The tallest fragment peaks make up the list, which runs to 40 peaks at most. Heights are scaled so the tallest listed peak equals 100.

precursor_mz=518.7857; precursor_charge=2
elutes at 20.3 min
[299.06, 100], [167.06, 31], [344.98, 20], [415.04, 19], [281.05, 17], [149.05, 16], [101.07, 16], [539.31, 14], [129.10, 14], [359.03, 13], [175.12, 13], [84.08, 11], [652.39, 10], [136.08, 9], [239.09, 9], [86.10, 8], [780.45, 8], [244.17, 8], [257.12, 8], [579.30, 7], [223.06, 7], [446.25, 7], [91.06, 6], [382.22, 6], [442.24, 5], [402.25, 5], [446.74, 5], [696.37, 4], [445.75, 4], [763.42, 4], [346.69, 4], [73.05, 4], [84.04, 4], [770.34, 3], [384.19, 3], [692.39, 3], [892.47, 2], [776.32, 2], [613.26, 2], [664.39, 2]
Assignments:
mz,ion
175.12,y1
402.25,y3
539.31,y4
652.39,y5
780.45,y6
257.12,b3
763.42,y6-NH3
382.22,y6-NH3²⁺
446.25,y7-NH3²⁺
101.07,a2
84.04,immonium Q-NH3
86.10,immonium L/I
First choice: GAQQIHNIR
Probability: 0.99
Monoisotopic mass: 1035.5574 Da
Precursor mass error: -0.5 ppm
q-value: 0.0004
Protein: GATA zinc finger domain containing 2A (Gatad2a, E9QMN5)
Protein's organism: Mus musculus
Order not shown by the fragments: G1-Q3, N7-I8

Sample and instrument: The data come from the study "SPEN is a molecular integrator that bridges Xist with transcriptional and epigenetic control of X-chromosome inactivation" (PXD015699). The sample was taken from Mus musculus. Conditions of this sample: material: nuclear extract; extract: GFP-trap immunoprecipitate. Peptides were generated by digestion with trypsin. Acquisition: HCD on Q Exactive HF-X.